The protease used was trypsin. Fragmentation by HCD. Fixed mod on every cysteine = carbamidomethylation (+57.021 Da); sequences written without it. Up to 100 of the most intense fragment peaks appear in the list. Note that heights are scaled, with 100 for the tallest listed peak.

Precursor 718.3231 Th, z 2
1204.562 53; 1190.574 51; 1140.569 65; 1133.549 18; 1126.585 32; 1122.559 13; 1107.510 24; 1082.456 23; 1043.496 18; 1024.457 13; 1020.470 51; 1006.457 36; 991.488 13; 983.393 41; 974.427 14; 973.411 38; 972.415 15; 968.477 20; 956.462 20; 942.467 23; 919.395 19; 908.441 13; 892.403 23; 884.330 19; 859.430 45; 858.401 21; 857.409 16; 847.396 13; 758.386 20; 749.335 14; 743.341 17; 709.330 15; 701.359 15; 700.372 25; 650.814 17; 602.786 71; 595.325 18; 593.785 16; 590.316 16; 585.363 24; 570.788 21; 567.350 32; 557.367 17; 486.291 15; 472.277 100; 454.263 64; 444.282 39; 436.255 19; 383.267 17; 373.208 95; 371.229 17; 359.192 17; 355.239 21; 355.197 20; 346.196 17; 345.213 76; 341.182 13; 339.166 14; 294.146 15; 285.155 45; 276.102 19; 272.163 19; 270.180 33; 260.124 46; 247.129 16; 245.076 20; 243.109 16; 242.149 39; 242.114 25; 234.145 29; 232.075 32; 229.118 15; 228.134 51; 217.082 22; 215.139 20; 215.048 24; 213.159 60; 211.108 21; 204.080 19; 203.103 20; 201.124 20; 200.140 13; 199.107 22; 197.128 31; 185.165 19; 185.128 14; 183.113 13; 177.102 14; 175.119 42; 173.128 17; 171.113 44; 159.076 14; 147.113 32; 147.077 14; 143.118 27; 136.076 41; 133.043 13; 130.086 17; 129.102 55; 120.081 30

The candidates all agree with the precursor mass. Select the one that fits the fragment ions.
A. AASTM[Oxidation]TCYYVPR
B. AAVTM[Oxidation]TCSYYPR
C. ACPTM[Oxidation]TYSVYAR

C (ACPTM[Oxidation]TYSVYAR). Matches (b and y ions) = 2 for A, 2 for B and 9 for C.

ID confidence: 0.99
Peak annotations:
133.043 → immonium C(cam)
136.076 → immonium Y
175.119 → y1
204.080 → a2
232.075 → b2
570.788 → y10-CH4SO 2+
593.785 → y10-H2O 2+
595.325 → y5
602.786 → y10 2+
758.386 → y6
859.430 → y7
942.467 → y8-CH4SO
1006.457 → y8
1107.510 → y9
1140.569 → y10-CH4SO
1204.562 → y10